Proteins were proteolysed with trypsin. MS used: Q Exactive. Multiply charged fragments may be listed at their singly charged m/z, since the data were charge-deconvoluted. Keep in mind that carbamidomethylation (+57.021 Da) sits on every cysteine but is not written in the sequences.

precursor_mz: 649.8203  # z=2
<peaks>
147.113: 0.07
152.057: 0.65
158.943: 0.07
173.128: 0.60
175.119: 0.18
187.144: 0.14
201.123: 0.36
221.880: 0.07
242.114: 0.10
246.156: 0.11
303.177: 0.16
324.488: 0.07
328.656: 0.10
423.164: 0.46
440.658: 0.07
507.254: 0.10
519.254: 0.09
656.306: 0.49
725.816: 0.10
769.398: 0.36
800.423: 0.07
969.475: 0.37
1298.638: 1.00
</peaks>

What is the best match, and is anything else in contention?
SLEAELHSEQR, probability 99%

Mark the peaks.
173.128  a2
175.119  y1
201.123  b2
303.177  y2
328.656  y5²⁺
519.254  y4
656.306  y5
769.398  y6
969.475  y8
1298.638  parent

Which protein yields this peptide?
Myosin-1 (myo-1, P02567), residues 1828 to 1838.

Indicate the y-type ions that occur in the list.
y1, y2, y4, y5, y6 and y8.

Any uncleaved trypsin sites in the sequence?
No missed sites.

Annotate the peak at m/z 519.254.
The signal at m/z 519.254 is annotated y4: the last 4 residues (SEQR), charge 1+.